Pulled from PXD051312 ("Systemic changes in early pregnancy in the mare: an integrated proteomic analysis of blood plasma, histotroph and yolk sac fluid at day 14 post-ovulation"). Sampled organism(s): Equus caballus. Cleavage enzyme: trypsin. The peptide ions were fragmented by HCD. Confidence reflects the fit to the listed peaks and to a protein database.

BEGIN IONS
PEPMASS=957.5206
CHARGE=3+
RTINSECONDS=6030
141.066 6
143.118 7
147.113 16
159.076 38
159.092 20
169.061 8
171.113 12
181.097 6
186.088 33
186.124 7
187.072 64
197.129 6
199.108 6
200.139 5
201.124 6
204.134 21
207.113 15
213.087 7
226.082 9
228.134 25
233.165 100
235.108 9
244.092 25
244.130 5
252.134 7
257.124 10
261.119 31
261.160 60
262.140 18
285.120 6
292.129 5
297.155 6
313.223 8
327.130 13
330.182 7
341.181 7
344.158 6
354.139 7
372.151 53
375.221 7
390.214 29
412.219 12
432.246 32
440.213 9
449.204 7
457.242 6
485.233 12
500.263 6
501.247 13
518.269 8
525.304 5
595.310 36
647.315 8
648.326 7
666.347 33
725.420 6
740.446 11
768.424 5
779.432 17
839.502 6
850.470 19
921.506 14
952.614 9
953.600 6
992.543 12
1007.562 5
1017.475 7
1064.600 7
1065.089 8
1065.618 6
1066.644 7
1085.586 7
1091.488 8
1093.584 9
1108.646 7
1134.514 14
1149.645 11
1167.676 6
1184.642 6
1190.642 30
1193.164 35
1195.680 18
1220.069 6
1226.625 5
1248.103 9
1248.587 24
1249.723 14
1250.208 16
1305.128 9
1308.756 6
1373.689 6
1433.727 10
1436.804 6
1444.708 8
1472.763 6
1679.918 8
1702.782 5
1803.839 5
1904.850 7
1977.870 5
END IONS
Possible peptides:
* DAGQISGLNVLRVINEPTAAALAYGLDK as its M+1 isotope: 0.90
Formula: C126H209N35O41
Theoretical neutral mass: 2868.5345 Da
Intensity explained: 55%
Neutral mass: 2869.540 Da (M+1 peak)
Stretches of unproven order: D1-A2, G7-L8, V10-I14, N15-E16
Ion assignments:
143.12: int. GL-CO
147.11: y1
159.08: a2
169.06: b2-H2O
171.11: int. GL
181.10: int. PT-H2O
186.09: int. GQ
187.07: b2
199.11: int. PT
200.14: int. LN-CO
201.12: int. IS
207.11: int. AY-CO
226.08: b3-H2O
228.13: int. LN
235.11: int. AY
244.09: b3
244.13: y2-H2O
257.12: int. AGQ
262.14: y2
292.13: int. AYG
341.18: int. PTAA
344.16: a4
354.14: b4-H2O
372.15: b4
375.22: y3
390.21: y7 2+
412.22: int. PTAAA
432.25: y4
449.20: int. YGLD
457.24: a5
485.23: b5
525.30: int. PTAAAL
595.31: y5
666.35: y6
779.43: y7
850.47: y8
921.51: y9
992.54: y10
1007.56: y19 2+
1064.60: y20 2+
1093.58: y11
1149.65: y22 2+
1184.64: y23-NH3 2+
1190.64: y12
1193.16: y23 2+
1433.73: y14
1679.92: b16